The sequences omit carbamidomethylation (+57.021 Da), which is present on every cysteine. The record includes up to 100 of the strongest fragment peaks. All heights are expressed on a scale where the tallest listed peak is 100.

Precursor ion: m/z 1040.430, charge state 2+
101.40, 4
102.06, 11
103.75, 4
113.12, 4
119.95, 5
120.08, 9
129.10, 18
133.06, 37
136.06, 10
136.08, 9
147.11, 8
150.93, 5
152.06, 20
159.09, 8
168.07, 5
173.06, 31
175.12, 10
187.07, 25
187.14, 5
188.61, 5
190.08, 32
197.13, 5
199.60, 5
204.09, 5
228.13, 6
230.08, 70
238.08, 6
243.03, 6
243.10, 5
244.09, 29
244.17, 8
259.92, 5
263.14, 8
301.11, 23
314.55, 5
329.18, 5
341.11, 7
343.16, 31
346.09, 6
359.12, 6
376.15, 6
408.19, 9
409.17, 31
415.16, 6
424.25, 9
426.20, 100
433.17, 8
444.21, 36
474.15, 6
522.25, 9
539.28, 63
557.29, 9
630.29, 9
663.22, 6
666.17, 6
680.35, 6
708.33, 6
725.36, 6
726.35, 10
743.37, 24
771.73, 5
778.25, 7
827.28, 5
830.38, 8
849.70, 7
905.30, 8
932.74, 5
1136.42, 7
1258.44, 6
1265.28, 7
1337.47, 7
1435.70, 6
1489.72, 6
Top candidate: DNLTLWTSDQQDDDGGEGN (good)
Modified residues: none | Formula: C83H122N24O39 | Explained intensity: 64% | Bonds covered: 11 of 18
Marked peaks: 102.06: imm. E | 133.06: y1+ | 159.09: imm. W | 173.06: y2-NH3+ | 187.07: internal-GE | 190.08: y2+ | 228.13: internal-NL | 230.08: b2+ | 244.09: internal-DQ | 301.11: y3-H2O+ | 329.18: internal-NLT | 343.16: b3+ | 346.09: internal-DDD | 359.12: y4-NH3+ | 376.15: y4+ | 415.16: y5-H2O+ | 426.20: b4-H2O+ | 433.17: y5+ | 444.21: b4+ | 474.15: internal-QDDD | 539.28: b5-H2O+ | 557.29: b5+ | 663.22: y7+ | 725.36: b6-H2O+ | 726.35: b6-NH3+ | 743.37: b6+ | 778.25: y8+ | 1337.47: y13+

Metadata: In terms of species, the sample is from Homo sapiens. Sample details: method: Q Exactive. MS/MS fragmentation: HCD.